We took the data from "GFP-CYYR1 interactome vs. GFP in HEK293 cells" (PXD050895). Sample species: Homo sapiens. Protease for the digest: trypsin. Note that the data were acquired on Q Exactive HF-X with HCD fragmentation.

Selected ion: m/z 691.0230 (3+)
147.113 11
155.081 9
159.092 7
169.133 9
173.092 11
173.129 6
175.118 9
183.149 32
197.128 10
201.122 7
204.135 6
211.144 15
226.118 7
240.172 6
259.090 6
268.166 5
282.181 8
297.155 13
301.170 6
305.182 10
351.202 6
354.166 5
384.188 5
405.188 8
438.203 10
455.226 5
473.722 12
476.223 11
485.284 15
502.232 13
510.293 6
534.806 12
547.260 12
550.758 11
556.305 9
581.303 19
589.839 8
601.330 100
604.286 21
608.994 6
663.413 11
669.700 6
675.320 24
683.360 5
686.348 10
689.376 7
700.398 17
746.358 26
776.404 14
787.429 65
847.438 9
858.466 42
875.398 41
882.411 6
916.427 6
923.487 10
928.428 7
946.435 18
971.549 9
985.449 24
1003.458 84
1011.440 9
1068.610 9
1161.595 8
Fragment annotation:
147.113,y1
305.182,y3
601.330,y6
301.170,y6²⁺
700.398,y7
787.429,y8
858.466,y9
971.549,y10
1068.610,y11
534.806,y11²⁺
405.188,b4
476.223,b5
547.260,b6
604.286,b7
675.320,b8
746.358,b9
875.398,b10
438.203,b10²⁺
946.435,b11
473.722,b11²⁺
1003.458,b12
502.232,b12²⁺
550.758,b13²⁺
201.122,y2-NH3
928.428,b11-H2O
985.449,b12-H2O
155.081,internal GP
169.133,internal VP-CO
183.149,internal PL-CO
197.128,internal VP
211.144,internal PL
226.118,internal AGP
268.166,internal GPL
282.181,internal PLA
297.155,internal PAQ
384.188,internal PAQS
455.226,internal PAQSA
Rank 1: (pyro)-QGVHAAGAAEAGPLASVPAQSAK - secure
PTMs: cyclisation to pyroglutamate on the N-terminus
Precursor mass error: -1.1 ppm
Matched intensity: 76%
Backbone bonds with an ion: 16 of 22
Protein match: Zinc finger CCCH-type antiviral protein 1-like (ZC3HAV1L, Q96H79)
Position in protein: 269-291
Protein's organism: Homo sapiens
Order taken from the database: Q1-H4, P18-Q20, S21-A22